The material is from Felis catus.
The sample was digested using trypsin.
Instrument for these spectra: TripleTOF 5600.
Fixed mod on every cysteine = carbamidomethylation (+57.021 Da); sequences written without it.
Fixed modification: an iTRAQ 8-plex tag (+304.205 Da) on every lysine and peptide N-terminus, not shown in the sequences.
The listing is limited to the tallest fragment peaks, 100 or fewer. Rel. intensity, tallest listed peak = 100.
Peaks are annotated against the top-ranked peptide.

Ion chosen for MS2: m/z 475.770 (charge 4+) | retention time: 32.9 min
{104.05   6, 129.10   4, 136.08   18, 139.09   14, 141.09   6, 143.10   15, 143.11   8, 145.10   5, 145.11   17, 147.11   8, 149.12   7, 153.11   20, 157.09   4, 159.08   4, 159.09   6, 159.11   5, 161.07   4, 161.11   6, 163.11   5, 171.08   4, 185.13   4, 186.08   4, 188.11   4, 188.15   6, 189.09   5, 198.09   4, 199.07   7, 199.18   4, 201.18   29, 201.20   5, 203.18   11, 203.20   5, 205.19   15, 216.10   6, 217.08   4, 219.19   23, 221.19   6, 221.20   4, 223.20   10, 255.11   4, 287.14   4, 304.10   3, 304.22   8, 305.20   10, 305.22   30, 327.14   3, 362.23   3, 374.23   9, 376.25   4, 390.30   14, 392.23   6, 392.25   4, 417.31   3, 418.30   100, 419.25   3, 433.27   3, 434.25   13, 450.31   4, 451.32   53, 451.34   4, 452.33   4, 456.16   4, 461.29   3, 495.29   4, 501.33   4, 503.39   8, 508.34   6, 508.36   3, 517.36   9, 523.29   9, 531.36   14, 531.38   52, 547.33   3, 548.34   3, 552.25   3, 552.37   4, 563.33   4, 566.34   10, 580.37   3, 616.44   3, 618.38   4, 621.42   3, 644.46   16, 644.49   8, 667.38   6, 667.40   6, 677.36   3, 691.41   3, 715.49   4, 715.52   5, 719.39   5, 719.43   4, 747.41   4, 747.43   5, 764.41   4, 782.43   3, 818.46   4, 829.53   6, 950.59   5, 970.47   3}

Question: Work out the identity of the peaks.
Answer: 104.05 is Imm-M, 390.30 is a1, 418.30 is b1, 451.32 is y1, 503.39 is a2, 531.38 is b2, 548.34 is y2-H2O, 566.34 is y2, 644.46 is b3, 667.40 is y3, 715.52 is b4, 764.41 is y4-H2O, 782.43 is y4, 829.53 is b5, 970.47 is y6

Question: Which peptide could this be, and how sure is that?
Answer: ILIANTGMDTDK
Reliability: 99%

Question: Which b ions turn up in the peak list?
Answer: b1, b2, b3, b4 and b5.